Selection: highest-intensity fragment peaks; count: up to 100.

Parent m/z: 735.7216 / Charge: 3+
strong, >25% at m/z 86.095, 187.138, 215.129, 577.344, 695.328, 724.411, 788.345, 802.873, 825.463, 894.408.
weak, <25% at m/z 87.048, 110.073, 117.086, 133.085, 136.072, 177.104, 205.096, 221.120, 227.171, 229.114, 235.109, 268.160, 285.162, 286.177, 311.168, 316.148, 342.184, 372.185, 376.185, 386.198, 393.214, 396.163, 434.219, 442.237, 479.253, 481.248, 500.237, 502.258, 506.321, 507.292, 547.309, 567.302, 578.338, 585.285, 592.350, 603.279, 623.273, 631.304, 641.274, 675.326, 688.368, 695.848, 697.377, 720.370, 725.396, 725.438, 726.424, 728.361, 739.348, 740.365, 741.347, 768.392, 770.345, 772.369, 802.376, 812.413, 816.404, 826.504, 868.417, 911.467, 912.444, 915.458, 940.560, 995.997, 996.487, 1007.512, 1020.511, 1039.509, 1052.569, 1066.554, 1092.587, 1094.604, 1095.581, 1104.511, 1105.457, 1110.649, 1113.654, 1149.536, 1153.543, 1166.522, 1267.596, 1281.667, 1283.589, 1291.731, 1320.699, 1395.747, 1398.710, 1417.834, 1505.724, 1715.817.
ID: LDSSHTFPPLGNLTFALFAR isolated at M+1
Confidence in the match: fair
Alternatives: LDSSHTFPPLGN[+0.9840]LTFALFAR (speculative)
The 1 Da shift has two readings: isotope or deamidation.
Annotated peaks for the first candidate: 86.095 immonium L/I | 110.073 immonium H | 229.114 b2 | 268.160 PLG internal | 316.148 b3 | 342.184 FPP internal | 376.185 y3-NH3 | 386.198 GNLT internal | 393.214 y3 | 434.219 b8-H2O^2+ | 479.253 PPLGN internal | 506.321 y4 | 577.344 y5 | 578.338 y5 M+1 | 592.350 PPLGNL internal | 623.273 b6-H2O | 641.274 b6 | 724.411 y6 | 770.345 b7-H2O | 788.345 b7 | 825.463 y7 | 1052.569 y9 | 1092.587 y10-NH3 | 1095.581 b10

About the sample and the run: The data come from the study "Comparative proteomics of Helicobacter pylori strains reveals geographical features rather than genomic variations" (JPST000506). Digestion protease: trypsin.